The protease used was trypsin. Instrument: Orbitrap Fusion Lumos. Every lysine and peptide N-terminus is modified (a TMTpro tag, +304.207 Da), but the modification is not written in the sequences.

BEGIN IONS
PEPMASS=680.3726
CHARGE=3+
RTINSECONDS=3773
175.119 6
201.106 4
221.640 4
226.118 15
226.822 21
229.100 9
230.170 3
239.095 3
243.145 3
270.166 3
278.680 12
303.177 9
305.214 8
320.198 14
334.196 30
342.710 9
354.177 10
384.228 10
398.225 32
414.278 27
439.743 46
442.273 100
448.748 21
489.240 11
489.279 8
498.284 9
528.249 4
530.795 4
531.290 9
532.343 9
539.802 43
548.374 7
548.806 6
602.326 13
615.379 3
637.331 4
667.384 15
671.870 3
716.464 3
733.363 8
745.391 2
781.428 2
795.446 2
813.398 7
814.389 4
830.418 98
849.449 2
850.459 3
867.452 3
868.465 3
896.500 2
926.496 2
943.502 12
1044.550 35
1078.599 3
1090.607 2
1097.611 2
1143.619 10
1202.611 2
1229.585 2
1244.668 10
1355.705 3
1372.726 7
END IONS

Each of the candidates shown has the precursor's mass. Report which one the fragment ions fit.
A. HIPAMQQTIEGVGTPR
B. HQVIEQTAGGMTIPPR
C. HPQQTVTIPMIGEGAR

C: HPQQTVTIPMIGEGAR.

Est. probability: 0.99
Peaks accounted for: 175.119: y1 | 303.177: y3 | 489.240: y5 | 602.326: y6 | 733.363: y7 | 830.418: y8 | 943.502: y9 | 1044.550: y10 | 1143.619: y11 | 1244.668: y12 | 1372.726: y13 | 442.273: b1 | 221.640: b1(2+) | 270.166: b2(2+) | 667.384: b3 | 334.196: b3(2+) | 795.446: b4 | 398.225: b4(2+) | 448.748: b5(2+) | 498.284: b6(2+) | 548.806: b7(2+) | 813.398: y8-NH3 | 1355.705: y13-NH3 | 439.743: b5-H2O(2+) | 489.279: b6-H2O(2+) | 1078.599: b7-H2O | 539.802: b7-H2O(2+) | 414.278: a1 | 201.106: internal PM-CO | 226.118: internal PQ | 229.100: internal PM | 354.177: internal PQQ | 528.249: internal PMIGE | 305.214: tag ion